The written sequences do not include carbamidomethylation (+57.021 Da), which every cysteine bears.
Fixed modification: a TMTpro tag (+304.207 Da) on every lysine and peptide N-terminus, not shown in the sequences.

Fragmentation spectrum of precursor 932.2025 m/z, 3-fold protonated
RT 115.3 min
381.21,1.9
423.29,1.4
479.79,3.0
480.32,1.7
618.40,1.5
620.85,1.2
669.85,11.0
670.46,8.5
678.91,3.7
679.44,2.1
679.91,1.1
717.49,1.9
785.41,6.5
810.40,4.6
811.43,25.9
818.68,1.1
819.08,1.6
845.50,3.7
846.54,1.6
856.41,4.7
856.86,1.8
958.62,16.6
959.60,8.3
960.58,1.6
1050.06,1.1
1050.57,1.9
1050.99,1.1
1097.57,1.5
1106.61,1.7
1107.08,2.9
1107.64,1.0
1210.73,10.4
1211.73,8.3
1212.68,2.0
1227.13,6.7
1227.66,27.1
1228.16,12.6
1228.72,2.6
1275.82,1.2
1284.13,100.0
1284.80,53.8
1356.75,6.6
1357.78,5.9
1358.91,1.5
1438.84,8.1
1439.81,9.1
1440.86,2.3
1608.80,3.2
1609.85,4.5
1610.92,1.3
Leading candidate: EIAVGALPDSVPFEQGAILQLLPL
Confidence: low
Marked peaks: 1284.13 [b22^2+], 1227.66 [b21^2+], 958.62 [b7], 1439.81 [y13 isotope], 959.60 [b7 isotope], 1438.84 [y13], 1356.75 [b11], 1357.78 [b11 isotope], 856.41 [b14-H2O^2+], 678.91 [b11^2+], 845.50 [b6], 479.79 [b7^2+], 1107.08 [b19^2+], 679.44 [y6-NH3], 846.54 [b6 isotope]

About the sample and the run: Derived from Streptomyces formicae. The sample: material: whole-cell biomass; medium: SFM agar; time: 5 days growth. The peptides come from proteins digested with trypsin. Note that the data were acquired on Orbitrap Eclipse with CID fragmentation. Fragment m/z values are accurate only to about 0.5.